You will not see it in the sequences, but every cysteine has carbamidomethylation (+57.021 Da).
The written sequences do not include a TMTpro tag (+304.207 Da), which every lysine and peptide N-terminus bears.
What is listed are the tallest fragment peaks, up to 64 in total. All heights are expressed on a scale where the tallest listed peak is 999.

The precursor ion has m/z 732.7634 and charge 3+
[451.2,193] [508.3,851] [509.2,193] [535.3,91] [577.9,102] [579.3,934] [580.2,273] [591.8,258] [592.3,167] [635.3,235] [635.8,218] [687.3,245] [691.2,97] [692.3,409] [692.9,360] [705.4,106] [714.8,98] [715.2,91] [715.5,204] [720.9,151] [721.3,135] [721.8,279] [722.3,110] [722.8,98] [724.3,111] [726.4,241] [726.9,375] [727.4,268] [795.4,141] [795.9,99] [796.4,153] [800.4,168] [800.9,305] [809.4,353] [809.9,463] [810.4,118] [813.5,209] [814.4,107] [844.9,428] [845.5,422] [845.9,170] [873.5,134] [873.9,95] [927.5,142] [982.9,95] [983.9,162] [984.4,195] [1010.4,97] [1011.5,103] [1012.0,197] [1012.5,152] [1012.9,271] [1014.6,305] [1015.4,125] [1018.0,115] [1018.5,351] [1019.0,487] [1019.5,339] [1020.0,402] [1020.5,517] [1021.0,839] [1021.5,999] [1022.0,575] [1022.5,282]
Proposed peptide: KTSSGLSNSFAGK - 99%
Mods: only the fixed ones
Molecular formula: C78[13C]21H165N19[15N]6O29
Calculated mass: 2195.2732 Da
Explained intensity: 32%
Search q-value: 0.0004
Neutral mass: 2195.268 Da
Order taken from the database: K1-G5
Fragment ions:
451.2: y1
508.3: y2
509.2: y2 isotope
535.3: b5++
579.3: y3
580.2: y3 isotope
591.8: b6++
692.3: b8++
726.4: y4
795.4: y5-H2O
809.9: b10++
813.5: y5
814.4: y5 isotope
844.9: b11++
873.5: b12++
927.5: y6
1014.6: y7
1015.4: y7 isotope

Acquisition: Organism: Homo sapiens. Recorded for this sample: strain: Ramos; material: cells; extract: streptavidin enrichment of probe-labelled proteins (protein-directed ABPP); method: TMT multiplex, MS3, Orbitrap; multiplexed conditions: DMSO or competitors FWG-1A, FWG-1B, FWG-2A, FWG-2B (50 µM, 3 h) followed by alkyne probes FWG-3A, FWG-3B, FWG-4A, FWG-4B (10 µM, 1 h); fraction: 10. The digestion used trypsin. Fragmentation mode: CID. Fragment masses are of low resolution, good to about 0.5 m/z.